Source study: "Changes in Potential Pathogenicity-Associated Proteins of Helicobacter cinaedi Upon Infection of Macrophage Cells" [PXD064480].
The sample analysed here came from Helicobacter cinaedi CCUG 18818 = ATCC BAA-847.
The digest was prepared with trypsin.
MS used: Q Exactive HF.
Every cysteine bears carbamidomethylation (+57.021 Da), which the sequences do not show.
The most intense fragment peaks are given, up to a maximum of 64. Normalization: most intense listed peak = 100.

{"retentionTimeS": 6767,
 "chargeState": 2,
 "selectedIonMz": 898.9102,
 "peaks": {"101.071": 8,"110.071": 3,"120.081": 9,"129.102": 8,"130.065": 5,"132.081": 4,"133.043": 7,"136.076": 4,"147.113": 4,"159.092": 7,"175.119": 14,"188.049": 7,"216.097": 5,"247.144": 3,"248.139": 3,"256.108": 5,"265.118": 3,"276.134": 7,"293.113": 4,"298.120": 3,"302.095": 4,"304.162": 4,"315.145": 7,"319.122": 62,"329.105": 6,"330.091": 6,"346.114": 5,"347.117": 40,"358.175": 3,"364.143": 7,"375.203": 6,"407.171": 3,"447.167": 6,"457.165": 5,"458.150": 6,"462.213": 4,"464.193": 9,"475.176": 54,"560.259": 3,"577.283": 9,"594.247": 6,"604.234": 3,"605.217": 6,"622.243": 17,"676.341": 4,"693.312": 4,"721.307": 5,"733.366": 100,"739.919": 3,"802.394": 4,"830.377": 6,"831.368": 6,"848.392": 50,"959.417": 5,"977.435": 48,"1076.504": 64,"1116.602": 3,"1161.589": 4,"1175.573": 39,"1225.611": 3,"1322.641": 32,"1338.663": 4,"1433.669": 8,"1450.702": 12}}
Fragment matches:
- 101.071: imm Q
- 120.081: imm F
- 133.043: a1
- 159.092: imm W
- 175.119: y1
- 247.144: int FV
- 248.139: int QF-CO
- 276.134: int QF
- 304.162: y2
- 315.145: int WQ
- 319.122: a2
- 329.105: b2-H2O
- 347.117: b2
- 375.203: int QFV
- 447.167: y3-NH3
- 457.165: b3-H2O
- 458.150: b3-NH3
- 462.213: int WQF
- 464.193: y3
- 475.176: b3
- 594.247: a4
- 604.234: b4-H2O
- 605.217: b4-NH3
- 622.243: b4
- 676.341: y5
- 721.307: b5
- 733.366: y6
- 830.377: y7-H2O
- 831.368: y7-NH3
- 848.392: y7
- 959.417: y8-H2O
- 977.435: y8
- 1076.504: y9
- 1175.573: y10
- 1322.641: y11
- 1433.669: y12-NH3
- 1450.702: y12
Possible peptides:
- CWQFVVEN[+0.9840]GVLCER, 0.99
Formula: C78H117N21O24S2; Explained intensity: 85%; Bond coverage: 11 of 13; Protein: Isoleucine--tRNA ligase (ileS, A0AAI8MPZ0); Location: 914-927; Organism: Helicobacter cinaedi; Measured neutral mass: 1795.806 Da